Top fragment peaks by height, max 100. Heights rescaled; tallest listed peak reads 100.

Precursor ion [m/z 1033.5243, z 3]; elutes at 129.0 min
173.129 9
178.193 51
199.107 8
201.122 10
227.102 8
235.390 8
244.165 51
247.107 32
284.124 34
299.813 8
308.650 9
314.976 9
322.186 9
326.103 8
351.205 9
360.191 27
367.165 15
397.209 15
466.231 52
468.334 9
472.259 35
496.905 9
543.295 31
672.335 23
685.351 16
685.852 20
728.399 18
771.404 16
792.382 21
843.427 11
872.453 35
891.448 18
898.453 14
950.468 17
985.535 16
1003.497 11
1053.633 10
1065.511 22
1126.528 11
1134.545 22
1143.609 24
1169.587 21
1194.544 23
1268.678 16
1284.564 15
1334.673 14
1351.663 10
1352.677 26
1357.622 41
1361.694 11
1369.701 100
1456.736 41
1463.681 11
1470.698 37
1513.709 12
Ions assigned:
1369.701	y13+
466.231	internal PPGVD
244.165	y2+
1456.736	y14+
472.259	y4+
872.453	y8+
284.124	internal PEG
247.107	b2-H2O+
543.295	y5+
360.191	b3-H2O+
1352.677	y13-NH3+
1143.609	y11+
672.335	y6+
1169.587	b11+
685.852	y13++ 13C
728.399	b7+
771.404	y7+
685.351	y13++
985.535	y9+
397.209	internal VEAP
843.427	b8+
201.122	internal SL
351.205	internal PPGV
173.129	internal SL-CO
227.102	internal PE
199.107	internal PT
Best hit: YTLPPGVDPTQVSSSLSPEGTLTVEAPMPK
Estimated probability: 90%
PTMs: none
Elemental formula: C137H220N32O47S
Precursor error: -0.6 ppm
Order taken from the database: Y1-V7, P9-Q11, V12-L16, P18-E19, G20-T21, P27-M28, P29-K30

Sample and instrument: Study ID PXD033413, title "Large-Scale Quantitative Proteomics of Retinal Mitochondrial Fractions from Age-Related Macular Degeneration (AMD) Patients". Organism(s): Homo sapiens. Sample conditions: material: retinal pigment epithelium, organelle-enriched fraction; clinical group: early AMD (Minnesota Grading System stage 2). The sample was digested using trypsin. Run on Orbitrap Fusion Lumos.